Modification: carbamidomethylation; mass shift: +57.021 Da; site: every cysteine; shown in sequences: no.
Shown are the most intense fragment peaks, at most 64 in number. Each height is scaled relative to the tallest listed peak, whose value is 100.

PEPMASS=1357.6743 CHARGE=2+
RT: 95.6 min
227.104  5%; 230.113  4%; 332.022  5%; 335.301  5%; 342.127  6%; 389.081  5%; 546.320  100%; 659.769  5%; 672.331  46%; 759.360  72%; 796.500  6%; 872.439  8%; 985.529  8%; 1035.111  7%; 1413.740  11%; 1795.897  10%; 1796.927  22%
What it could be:
  FTLSPEDQGPLDIEWLISPADNQK with an M+1 precursor, 90%
Modifications: none
Elemental formula: C122H185N29O41
Intensity explained: 50%
Protein: Coxsackievirus and adenovirus receptor (CXADR, P78310)
Protein positions: 43-66
Observed mass: 2713.334 Da (M+1 peak)
Residues whose order the peaks leave open: F1-Q8, G9-D12, I13-W15, P19-K24
Fragment assignments:
227.104  5% "none"; 230.113  4% "none"; 332.022  5% "none"; 335.301  5% "none"; 342.127  6% "int(PED)"; 389.081  5% "none"; 546.320  100% "none"; 659.769  5% "none"; 672.331  46% "y6"; 759.360  72% "y7"; 796.500  6% "none"; 872.439  8% "y8"; 985.529  8% "y9"; 1035.111  7% "none"; 1413.740  11% "y12"; 1795.897  10% "y16"; 1796.927  22% "none"

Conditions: Taxon: Homo sapiens. Sample details: strain: U2OS; treatment: untreated; time: 0 h; extract: His10-SUMO-2 conjugate purification (denaturing). Digestion was done with trypsin. The technique used to fragment the peptides was HCD.